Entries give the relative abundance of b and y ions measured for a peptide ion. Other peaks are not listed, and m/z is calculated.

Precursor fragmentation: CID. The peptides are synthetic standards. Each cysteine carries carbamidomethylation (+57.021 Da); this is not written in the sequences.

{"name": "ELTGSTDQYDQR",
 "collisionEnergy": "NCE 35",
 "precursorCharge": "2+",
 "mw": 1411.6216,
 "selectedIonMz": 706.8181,
 "peak_list": [[585.755, 100, "y10^2"], [925.401, 53, "y7"], [824.353, 47, "y6"], [581.268, 45, "y4"], [303.178, 43, "y2"], [1069.454, 36, "y9"], [418.204, 28, "y3"], [1012.433, 23, "y8"], [1170.502, 20, "y10"], [1110.459, 19, "b10"], [535.231, 14, "y9^2"], [995.432, 7, "b9"], [832.368, 7, "b8"], [488.235, 7, "b5"], [642.297, 7, "y11^2"], [589.283, 4, "b6"], [1238.517, 4, "b11"], [344.182, 3, "b3"], [506.720, 3, "y8^2"], [401.203, 3, "b4"], [243.134, 3, "b2"], [709.326, 2, "y5"], [463.204, 2, "y7^2"], [412.680, 1, "y6^2"], [1283.586, 1, "y11"]]}

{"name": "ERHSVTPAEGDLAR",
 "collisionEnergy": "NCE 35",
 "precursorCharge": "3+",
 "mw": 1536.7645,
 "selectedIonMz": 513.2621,
 "peak_list": [[414.714, 100, "y8^2"], [465.238, 49, "y9^2"], [710.358, 43, "b6"], [828.421, 35, "y8"], [355.683, 32, "b6^2"], [609.310, 23, "b5"], [531.289, 22, "y5"], [660.331, 20, "y6"], [504.249, 19, "b9^2"], [439.728, 18, "b8^2"], [305.159, 9, "b5^2"], [731.368, 8, "y7"], [359.240, 7, "y3"], [590.273, 5, "b11^2"], [929.469, 5, "y9"], [474.267, 4, "y4"], [404.209, 3, "b7^2"], [682.334, 3, "b13^2"], [246.156, 3, "y2"], [423.210, 2, "b3"], [646.815, 2, "b12^2"], [255.625, 2, "b4^2"], [626.818, 2, "y12^2"], [878.448, 1, "b8"], [286.151, 1, "b2"], [175.119, 1, "y1"], [237.637, 1, "y4^2"], [558.288, 1, "y11^2"], [330.669, 1, "y6^2"], [212.109, 1, "b3^2"], [1028.537, 1, "y10"], [807.411, 1, "b7"], [180.124, 1, "y3^2"]]}

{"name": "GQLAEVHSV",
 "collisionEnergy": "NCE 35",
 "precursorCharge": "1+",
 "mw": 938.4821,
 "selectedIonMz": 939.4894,
 "peak_list": [[735.378, 100, "b7"], [822.410, 83, "b8"], [342.177, 25, "y3"], [598.320, 13, "b6"], [754.409, 11, "y7"], [441.246, 10, "y4"], [570.288, 9, "y5"], [641.325, 8, "y6"], [499.251, 4, "b5"], [370.208, 1, "b4"], [882.468, 1, "y8"], [299.171, 1, "b3"]]}

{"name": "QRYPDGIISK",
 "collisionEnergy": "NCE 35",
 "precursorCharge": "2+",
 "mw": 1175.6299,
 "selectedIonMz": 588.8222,
 "peak_list": [[660.310, 100, "b5"], [517.334, 99, "y5"], [943.500, 64, "b8"], [830.416, 51, "b7"], [234.145, 39, "y2"], [1030.532, 27, "b9"], [347.229, 24, "y3"], [515.769, 17, "b9^2"], [892.477, 14, "y8"], [729.414, 11, "y7"], [415.711, 9, "b7^2"], [1048.579, 9, "y9"], [717.331, 9, "b6"], [472.253, 7, "b8^2"], [285.167, 7, "b2"], [365.211, 6, "y7^2"], [545.283, 5, "b4"], [448.230, 5, "b3"], [460.313, 4, "y4"], [632.361, 2, "y6"], [359.169, 2, "b6^2"], [259.171, 1, "y5^2"]]}

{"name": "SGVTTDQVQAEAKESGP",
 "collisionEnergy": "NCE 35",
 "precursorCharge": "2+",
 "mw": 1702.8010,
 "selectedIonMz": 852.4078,
 "peak_list": [[788.378, 100, "y8"], [794.876, 85, "b16^2"], [916.437, 73, "y9"], [766.365, 64, "b15^2"], [588.299, 57, "y6"], [1187.554, 45, "b12"], [517.262, 44, "y5"], [1116.517, 41, "b11"], [730.847, 37, "y14^2"], [717.341, 37, "y7"], [987.474, 28, "b10"], [1444.691, 26, "b14"], [722.849, 22, "b14^2"], [1015.505, 19, "y10"], [1143.564, 18, "y11"], [1531.724, 17, "b15"], [1258.591, 17, "y12"], [1315.649, 16, "b13"], [780.381, 12, "y15^2"], [689.310, 9, "b7"], [1359.639, 9, "y13"], [1588.745, 7, "b16"], [561.251, 7, "b6"], [345.177, 6, "b4"], [389.167, 5, "y4"], [1460.686, 4, "y14"], [260.124, 3, "y3"], [680.323, 3, "y13^2"], [446.225, 3, "b5"], [572.286, 2, "y11^2"], [658.328, 1, "b13^2"], [244.129, 1, "b3"], [629.799, 1, "y12^2"], [508.256, 1, "y10^2"], [1559.755, 1, "y15"]]}

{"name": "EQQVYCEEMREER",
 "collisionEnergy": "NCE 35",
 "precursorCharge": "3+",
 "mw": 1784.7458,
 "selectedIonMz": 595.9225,
 "peak_list": [[651.266, 100, "y9^2"], [569.734, 25, "y8^2"], [700.800, 20, "y10^2"], [764.830, 17, "y11^2"], [489.719, 4, "y7^2"], [425.198, 1, "y6^2"], [360.677, 1, "y5^2"], [304.162, 1, "y2"], [741.803, 1, "b11^2"], [258.108, 1, "b2"], [485.235, 1, "b4"], [589.305, 1, "y4"], [806.324, 1, "b12^2"], [295.156, 1, "y4^2"], [386.167, 1, "b3"], [978.431, 1, "y7"], [433.204, 1, "y3"], [648.299, 1, "b5"], [677.282, 1, "b10^2"], [720.346, 1, "y5"], [849.388, 1, "y6"], [175.119, 1, "y1"], [808.329, 1, "b6"], [217.106, 1, "y3^2"], [1066.415, 1, "b8"], [937.372, 1, "b7"], [1197.455, 1, "b9"]]}

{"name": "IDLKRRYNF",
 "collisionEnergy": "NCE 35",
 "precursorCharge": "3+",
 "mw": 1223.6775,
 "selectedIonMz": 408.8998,
 "peak_list": [[556.304, 100, "y8^2"], [498.791, 78, "y7^2"], [229.118, 14, "b2"], [530.307, 13, "b8^2"], [166.086, 6, "y1"], [442.248, 6, "y6^2"], [443.193, 2, "y3"], [378.201, 2, "y5^2"], [280.129, 1, "y2"], [342.202, 1, "b3"], [235.652, 1, "b4^2"], [599.294, 1, "y4"], [470.297, 1, "b4"], [782.500, 1, "b6"]]}

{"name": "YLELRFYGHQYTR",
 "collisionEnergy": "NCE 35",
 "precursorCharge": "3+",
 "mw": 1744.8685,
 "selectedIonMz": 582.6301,
 "peak_list": [[735.368, 100, "y11^2"], [735.862, 100, "b11^2"], [791.910, 22, "y12^2"], [567.289, 17, "y4"], [670.847, 12, "y10^2"], [654.330, 10, "b10^2"], [439.230, 7, "y3"], [277.155, 5, "b2"], [614.305, 5, "y9^2"], [352.677, 4, "y5^2"], [761.369, 4, "y6"], [1042.536, 4, "b8"], [590.301, 3, "b9^2"], [985.514, 3, "b7"], [704.347, 2, "y5"], [381.188, 1, "y6^2"], [536.254, 1, "y8^2"], [406.197, 1, "b3"], [822.451, 1, "b6"], [1179.595, 1, "b9"], [462.720, 1, "y7^2"], [786.386, 1, "b12^2"], [284.148, 1, "y4^2"], [675.382, 1, "b5"], [276.167, 1, "y2"], [175.119, 1, "y1"], [519.281, 1, "b4"], [924.432, 1, "y7"], [521.771, 1, "b8^2"], [338.195, 1, "b5^2"], [493.261, 1, "b7^2"], [1071.501, 1, "y8"], [1307.653, 1, "b10"], [220.119, 1, "y3^2"]]}

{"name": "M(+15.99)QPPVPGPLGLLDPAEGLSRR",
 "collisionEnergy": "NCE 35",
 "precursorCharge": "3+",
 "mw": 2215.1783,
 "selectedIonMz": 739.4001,
 "peak_list": [[971.049, 100, "y19^2"], [824.462, 30, "y16^2"], [717.400, 25, "y6"], [922.523, 16, "y18^2"], [885.490, 9, "y8"], [873.997, 8, "y17^2"], [723.349, 7, "b7"], [443.249, 6, "y8^2"], [569.275, 5, "b5"], [276.101, 5, "b2"], [990.508, 5, "b10"], [588.358, 4, "y5"], [1000.517, 4, "y9"], [698.899, 4, "y13^2"], [820.402, 4, "b8"], [613.846, 4, "y11^2"], [1021.541, 4, "b20^2"], [642.357, 4, "y12^2"], [933.486, 4, "b9"], [1035.079, 4, "y20^2"], [470.207, 3, "b4"], [531.336, 2, "y4"], [557.304, 2, "y10^2"], [373.154, 2, "b3"], [1331.703, 2, "b13"], [788.437, 2, "y7"], [747.425, 2, "y14^2"], [1216.676, 1, "b12"], [1103.592, 1, "b11"], [331.220, 1, "y2"], [418.252, 1, "y3"], [359.204, 1, "y6^2"], [266.172, 1, "y4^2"], [1113.601, 1, "y10"], [1226.685, 1, "y11"], [1685.857, 1, "b17"], [1283.707, 1, "y12"], [1396.791, 1, "y13"], [1493.844, 1, "y14"]]}

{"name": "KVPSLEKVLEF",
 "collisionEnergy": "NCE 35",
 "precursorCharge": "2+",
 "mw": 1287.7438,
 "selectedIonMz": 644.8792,
 "peak_list": [[1061.588, 100, "y9"], [531.297, 67, "y9^2"], [580.832, 21, "y10^2"], [562.340, 17, "b10^2"], [635.376, 10, "y5"], [994.630, 10, "b9"], [228.171, 10, "b2"], [1160.656, 7, "y10"], [654.382, 6, "b6"], [881.545, 5, "b8"], [764.419, 5, "y6"], [964.535, 4, "y8"], [877.503, 4, "y7"], [782.477, 3, "b7"], [497.818, 2, "b9^2"], [1123.672, 2, "b10"], [525.340, 2, "b5"], [408.213, 1, "y3"], [295.129, 1, "y2"], [507.281, 1, "y4"], [482.771, 1, "y8^2"], [439.255, 1, "y7^2"], [412.255, 1, "b4"], [325.223, 1, "b3"], [441.276, 1, "b8^2"], [263.173, 1, "b5^2"], [327.695, 1, "b6^2"], [318.192, 1, "y5^2"]]}